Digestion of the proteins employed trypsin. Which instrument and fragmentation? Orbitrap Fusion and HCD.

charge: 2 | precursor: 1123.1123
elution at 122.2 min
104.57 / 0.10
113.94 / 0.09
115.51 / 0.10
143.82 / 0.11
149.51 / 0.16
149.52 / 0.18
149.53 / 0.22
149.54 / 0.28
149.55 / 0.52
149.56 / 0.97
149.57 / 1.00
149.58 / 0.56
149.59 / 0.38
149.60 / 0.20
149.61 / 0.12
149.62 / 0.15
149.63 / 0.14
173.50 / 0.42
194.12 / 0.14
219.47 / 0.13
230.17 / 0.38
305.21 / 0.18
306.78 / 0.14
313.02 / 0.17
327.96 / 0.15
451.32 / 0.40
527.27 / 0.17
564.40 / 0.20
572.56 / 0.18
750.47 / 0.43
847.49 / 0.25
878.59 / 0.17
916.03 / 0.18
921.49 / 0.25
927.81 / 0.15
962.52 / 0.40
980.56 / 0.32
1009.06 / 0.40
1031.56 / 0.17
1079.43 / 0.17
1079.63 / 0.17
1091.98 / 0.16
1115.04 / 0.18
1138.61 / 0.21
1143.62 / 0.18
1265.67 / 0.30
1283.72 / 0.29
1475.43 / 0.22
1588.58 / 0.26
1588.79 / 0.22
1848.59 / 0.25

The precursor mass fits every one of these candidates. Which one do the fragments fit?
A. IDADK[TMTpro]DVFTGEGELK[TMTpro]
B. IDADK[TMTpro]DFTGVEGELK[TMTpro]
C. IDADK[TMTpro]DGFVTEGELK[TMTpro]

C
In terms of matched b and y ions, the counts are 8 for A, 8 for B and 11 for C.

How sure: 99%
Annotation: whole tag = 305.21, y1 = 451.32, y2 = 564.40, y4 = 750.47, b5 = 847.49, y11^2+ = 916.03, b6 = 962.52, y6 = 980.56, y13^2+ = 1009.06, y7 = 1079.63, b9 = 1265.67, y9 = 1283.72